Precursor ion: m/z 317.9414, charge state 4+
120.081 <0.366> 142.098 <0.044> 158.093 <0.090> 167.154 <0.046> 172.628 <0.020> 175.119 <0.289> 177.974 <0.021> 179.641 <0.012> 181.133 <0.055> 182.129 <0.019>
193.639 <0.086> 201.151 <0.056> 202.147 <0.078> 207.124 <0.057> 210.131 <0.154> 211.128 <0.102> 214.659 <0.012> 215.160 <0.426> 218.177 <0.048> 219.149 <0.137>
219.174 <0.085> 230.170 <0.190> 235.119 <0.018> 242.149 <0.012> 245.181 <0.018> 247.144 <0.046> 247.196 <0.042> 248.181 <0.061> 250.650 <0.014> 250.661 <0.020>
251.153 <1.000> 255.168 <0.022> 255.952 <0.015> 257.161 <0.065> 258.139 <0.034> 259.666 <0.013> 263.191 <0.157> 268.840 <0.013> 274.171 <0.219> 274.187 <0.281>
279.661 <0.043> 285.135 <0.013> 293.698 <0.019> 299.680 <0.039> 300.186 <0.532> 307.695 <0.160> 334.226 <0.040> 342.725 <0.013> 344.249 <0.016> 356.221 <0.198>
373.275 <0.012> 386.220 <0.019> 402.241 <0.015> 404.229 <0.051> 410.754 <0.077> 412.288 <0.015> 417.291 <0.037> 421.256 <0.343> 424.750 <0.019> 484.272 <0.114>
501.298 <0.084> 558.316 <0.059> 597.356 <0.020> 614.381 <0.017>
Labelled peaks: 120.081 Imm-F; 158.093 y1-NH3; 175.119 y1; 193.639 b1++; 207.124 internal PH-CO; 219.149 internal FV-CO; 230.170 cleaved tag; 235.119 internal PH; 242.149 b2-H2O++; 247.144 internal FV; 251.153 b2++; 257.161 y2-NH3; 274.187 y2; 279.661 y4++; 285.135 internal HF; 307.695 b3++; 356.221 b4++; 404.229 y3-NH3; 421.256 y3; 424.750 b5++; 484.272 b2-NH3; 501.298 b2; 558.316 y4; 597.356 b3-NH3; 614.381 b3
Candidate sequences:
* [TMT6plex]-RDLPHFVR (0.99)
Modified residues: a TMT 6/10/11-plex tag on the N-terminus
Molecular formula: C55[13C]4H94N17[15N]O13
Error: +1.0 ppm
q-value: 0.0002
Protein: Polyribonucleotide 5'-hydroxyl-kinase Clp1 (CLP1, Q92989)
Location: 268-275
Organism: Homo sapiens
Order not fixed by the main ion series: none

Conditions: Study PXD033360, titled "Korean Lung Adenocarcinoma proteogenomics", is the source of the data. Species of origin: Homo sapiens. Conditions of this sample: material: lung tissue; clinical group: never-smoker lung adenocarcinoma without EGFR or ALK alteration; extract: tryptic peptides, high-pH reversed-phase fraction, global proteome; fraction: 21. The digestion used trypsin. Recorded with HCD fragmentation (instrument: Q Exactive).